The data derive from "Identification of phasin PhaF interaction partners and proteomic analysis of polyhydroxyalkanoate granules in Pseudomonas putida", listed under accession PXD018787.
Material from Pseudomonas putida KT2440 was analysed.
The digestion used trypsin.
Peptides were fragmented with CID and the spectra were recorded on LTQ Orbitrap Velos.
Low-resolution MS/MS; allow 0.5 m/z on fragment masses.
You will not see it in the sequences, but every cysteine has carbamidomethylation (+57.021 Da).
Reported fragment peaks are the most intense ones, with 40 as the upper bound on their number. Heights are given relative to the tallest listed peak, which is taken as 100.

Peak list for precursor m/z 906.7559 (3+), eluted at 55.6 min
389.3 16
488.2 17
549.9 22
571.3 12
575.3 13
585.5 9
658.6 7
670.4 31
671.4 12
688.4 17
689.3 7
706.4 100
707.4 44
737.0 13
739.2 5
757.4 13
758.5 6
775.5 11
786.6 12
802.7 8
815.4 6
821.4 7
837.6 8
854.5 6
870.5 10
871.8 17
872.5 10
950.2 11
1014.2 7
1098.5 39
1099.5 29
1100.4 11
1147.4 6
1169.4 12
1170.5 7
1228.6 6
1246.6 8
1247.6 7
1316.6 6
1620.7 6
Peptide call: SIAFSGEEGPATVGVM[+15.9949]APGEYEFGTAK (high, 90%)
Modified residues: oxidation on M16
Calculated mass: 2717.2531 Da
Bonds covered: 9 of 26
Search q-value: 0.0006
Protein match: Pyrimidine/purine nucleoside phosphorylase (ppnP, Q88F51)
Position in protein: 14-40
Organism: Pseudomonas putida
Neutral mass: 2717.246 Da
Residues whose order the peaks leave open: S1-E7, G9-P10, A11-T12, G14-V15, P18-E20, Y21-K27
Fragment assignments: 488.2 b5-H2O or b10 2+; 549.9 y10 2+; 585.5 y11 2+; 658.6 y12 2+; 737.0 y14 2+; 775.5 b16 2+; 786.6 y15 2+; 815.4 y7; 821.4 b8; 872.5 y17 2+; 1014.2 y20 2+; 1098.5 y10; 1099.5 y10 M+1; 1147.4 b12; 1169.4 y11; 1170.5 y11 M+1; 1228.6 b13-H2O; 1246.6 b13; 1247.6 b13 M+1; 1316.6 y12; 1620.7 b17